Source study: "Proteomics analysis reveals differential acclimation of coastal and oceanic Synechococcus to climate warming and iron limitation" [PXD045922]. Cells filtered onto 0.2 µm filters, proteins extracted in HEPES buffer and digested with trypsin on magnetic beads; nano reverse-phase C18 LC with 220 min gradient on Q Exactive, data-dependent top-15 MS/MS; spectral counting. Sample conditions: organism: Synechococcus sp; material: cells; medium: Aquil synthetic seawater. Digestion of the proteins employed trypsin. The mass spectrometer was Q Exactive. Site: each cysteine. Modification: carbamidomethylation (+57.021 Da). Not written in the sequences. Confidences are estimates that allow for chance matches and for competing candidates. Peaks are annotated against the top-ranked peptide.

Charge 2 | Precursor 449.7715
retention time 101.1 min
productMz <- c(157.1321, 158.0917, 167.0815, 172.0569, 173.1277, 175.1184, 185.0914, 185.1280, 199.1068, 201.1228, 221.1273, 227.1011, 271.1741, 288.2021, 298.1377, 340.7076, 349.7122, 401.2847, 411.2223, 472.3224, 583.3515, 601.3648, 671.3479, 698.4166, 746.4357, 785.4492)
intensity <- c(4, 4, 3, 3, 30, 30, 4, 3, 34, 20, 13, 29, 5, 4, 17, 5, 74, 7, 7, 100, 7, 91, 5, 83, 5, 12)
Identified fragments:
175.1184,y1
288.2021,y2
401.2847,y3
472.3224,y4
601.3648,y5
698.4166,y6
349.7122,y6^2
785.4492,y7
201.1228,b2
158.0917,y1-NH3
271.1741,y2-NH3
583.3515,y5-H2O
340.7076,y6-H2O^2
173.1277,a2
157.1321,AL-CO internal
167.0815,SP-H2O internal
185.0914,SP internal
185.1280,AL internal
199.1068,PE-CO internal
227.1011,PE internal
298.1377,PEA internal
411.2223,PEAL internal
Suggested sequence: LSPEALIR
Probability: 99%
Alternatives: none found
Chemical formula: C40H71N11O12
Theoretical neutral mass: 897.5284 Da
Error: +0.1 ppm
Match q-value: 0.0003
Precursor neutral mass: 897.528 Da